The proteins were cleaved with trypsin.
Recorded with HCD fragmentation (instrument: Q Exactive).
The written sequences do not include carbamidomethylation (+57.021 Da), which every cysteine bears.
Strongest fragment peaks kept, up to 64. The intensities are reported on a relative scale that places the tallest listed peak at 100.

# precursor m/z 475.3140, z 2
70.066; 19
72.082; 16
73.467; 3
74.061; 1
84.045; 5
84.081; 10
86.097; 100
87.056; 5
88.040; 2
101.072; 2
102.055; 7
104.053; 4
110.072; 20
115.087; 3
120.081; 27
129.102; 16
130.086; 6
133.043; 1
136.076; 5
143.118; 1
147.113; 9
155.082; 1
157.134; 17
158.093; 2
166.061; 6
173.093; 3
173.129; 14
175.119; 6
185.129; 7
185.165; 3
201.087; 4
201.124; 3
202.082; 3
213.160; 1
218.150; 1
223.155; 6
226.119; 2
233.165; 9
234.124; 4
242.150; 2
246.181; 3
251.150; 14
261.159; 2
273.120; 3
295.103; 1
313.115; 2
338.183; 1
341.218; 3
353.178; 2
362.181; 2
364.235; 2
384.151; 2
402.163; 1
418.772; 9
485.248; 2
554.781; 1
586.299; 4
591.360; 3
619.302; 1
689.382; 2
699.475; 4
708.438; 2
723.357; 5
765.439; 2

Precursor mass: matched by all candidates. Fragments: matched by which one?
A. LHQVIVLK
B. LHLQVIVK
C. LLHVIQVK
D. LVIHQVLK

Option B. b and y ions matched: 5 for A, 7 for B, 4 for C and 4 for D.

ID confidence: 99%
Peak annotations: {"147.113": "y1", "246.181": "y2", "699.475": "y6", "418.772": "y7++", "251.150": "b2", "364.235": "b3", "591.360": "b5", "129.102": "y1-H2O", "130.086": "y1-NH3", "223.155": "a2", "185.165": "int(VI-CO)", "213.160": "int(VI)", "242.150": "int(LQ)", "341.218": "int(LQV)", "72.082": "imm. V", "84.045": "imm. Q-NH3", "84.081": "imm. K-NH3", "86.097": "imm. L/I", "101.072": "imm. Q", "110.072": "imm. H"}